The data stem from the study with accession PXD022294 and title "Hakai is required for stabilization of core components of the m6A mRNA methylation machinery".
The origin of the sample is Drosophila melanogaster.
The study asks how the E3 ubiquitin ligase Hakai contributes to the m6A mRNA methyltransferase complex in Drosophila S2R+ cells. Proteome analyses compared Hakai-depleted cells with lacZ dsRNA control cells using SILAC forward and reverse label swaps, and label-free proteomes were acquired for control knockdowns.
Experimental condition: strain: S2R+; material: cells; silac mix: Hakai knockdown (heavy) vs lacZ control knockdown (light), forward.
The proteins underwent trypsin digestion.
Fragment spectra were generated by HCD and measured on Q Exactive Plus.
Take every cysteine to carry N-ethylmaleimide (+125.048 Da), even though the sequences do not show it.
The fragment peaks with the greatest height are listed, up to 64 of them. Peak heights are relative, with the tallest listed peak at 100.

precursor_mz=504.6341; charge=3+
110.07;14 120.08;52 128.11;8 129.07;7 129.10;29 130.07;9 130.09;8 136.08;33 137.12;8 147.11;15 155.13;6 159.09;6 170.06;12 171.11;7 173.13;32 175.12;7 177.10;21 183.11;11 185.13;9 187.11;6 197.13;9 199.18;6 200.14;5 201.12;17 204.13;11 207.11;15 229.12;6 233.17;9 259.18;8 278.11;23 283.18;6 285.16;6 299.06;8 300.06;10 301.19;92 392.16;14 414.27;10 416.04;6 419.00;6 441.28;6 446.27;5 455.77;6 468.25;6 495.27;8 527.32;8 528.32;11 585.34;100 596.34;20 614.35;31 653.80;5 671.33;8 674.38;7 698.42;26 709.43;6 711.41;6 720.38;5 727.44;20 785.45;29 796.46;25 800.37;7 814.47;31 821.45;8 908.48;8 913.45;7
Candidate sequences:
#1 KLN[+0.9840]GLSLSIGNLPGK [fairly high]
Mods: deamidation on N3; Formula: C67H118N18O21; Theoretical neutral mass: 1510.8719 Da; Cleavages seen: 10 of 14; Taxon: Drosophila melanogaster; Neutral mass: 1510.880 Da
Identified fragments:
y6: 585.34
y3: 301.19
int LS-28: 173.13
b6: 614.35
b8: 814.47
y1-18: 129.10
y8: 785.45
y7: 698.42
b8-18: 796.46
b6-18: 596.34
b7: 727.44
int LS: 201.12
y1: 147.11
y5: 528.32
int LS-18: 183.11
y2: 204.13
y4: 414.27
b5: 527.32
y1-17: 130.09
b14-18^2: 674.38
int GL: 171.11
int IGN: 285.16
y2-17: 187.11
int LN[+0.9840]: 229.12
y3-18: 283.18
b7-18: 709.43